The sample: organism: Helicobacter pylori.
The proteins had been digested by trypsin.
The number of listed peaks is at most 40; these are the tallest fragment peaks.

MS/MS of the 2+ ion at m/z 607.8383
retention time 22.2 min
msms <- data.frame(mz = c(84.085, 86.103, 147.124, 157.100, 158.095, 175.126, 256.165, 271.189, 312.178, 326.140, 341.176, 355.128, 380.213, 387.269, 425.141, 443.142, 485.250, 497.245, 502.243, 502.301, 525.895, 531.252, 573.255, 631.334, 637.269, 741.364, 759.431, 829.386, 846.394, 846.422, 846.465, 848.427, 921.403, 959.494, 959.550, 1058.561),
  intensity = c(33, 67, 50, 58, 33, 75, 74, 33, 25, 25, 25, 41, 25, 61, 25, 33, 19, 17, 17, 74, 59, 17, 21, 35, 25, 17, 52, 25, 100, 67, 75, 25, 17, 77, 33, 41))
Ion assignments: 387.269 y3 +VLR, 502.301 y4 +D, 631.334 y5 +E, 380.213 y6²⁺ +Q, 846.422 y7 +S, 959.494 y8 +L, 1058.561 y9 +V, 157.100 b2 +GV, 256.165 b3 +V, 158.095 y1-NH3, 485.250 y4-NH3, 741.364 y6-H2O, 829.386 y7-NH3
Interpretation: GVVLSQEDVLR (near certain, 99%)
Formula: C52H91N15O18
Theoretical neutral mass: 1213.6667 Da
Share of listed intensity explained: 41%
Bonds covered: 7 of 10
Neutral mass: 1213.662 Da
Stretches of unproven order: G1-V2, V9-R11